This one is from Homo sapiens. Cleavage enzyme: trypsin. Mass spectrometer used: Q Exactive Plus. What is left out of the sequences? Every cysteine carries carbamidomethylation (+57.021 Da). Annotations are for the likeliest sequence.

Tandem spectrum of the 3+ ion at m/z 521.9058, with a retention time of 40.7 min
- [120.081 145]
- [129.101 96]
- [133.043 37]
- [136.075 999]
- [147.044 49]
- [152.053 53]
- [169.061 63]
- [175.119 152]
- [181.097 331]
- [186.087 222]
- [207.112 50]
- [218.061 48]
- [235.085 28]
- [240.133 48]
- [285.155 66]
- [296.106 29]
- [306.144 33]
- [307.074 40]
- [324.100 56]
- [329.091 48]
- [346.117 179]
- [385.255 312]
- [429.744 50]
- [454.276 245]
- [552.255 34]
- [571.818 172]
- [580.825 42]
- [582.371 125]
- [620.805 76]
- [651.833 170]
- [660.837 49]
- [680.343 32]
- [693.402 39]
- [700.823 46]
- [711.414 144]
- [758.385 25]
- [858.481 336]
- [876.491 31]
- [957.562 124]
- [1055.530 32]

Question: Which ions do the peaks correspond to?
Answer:
* 175.119 = y1
* 385.255 = y3
* 552.255 = y4
* 680.343 = y5
* 1055.530 = y8
* 620.805 = y10²⁺
* 700.823 = y11²⁺
* 324.100 = b2
* 454.276 = y4-H3PO4
* 582.371 = y5-H3PO4
* 711.414 = y6-H3PO4
* 858.481 = y7-H3PO4
* 429.744 = y7-H3PO4²⁺
* 957.562 = y8-H3PO4
* 571.818 = y10-H3PO4²⁺
* 651.833 = y11-H3PO4²⁺
* 296.106 = a2
* 186.087 = int(GQ)
* 285.155 = int(GQV)
* 346.117 = int(CGQ)
* 120.081 = imm(F)
* 133.043 = imm(C(cam))
* 136.075 = imm(Y)

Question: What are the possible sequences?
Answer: {"YCGQVFEKS[Phospho]PLR": "99%"}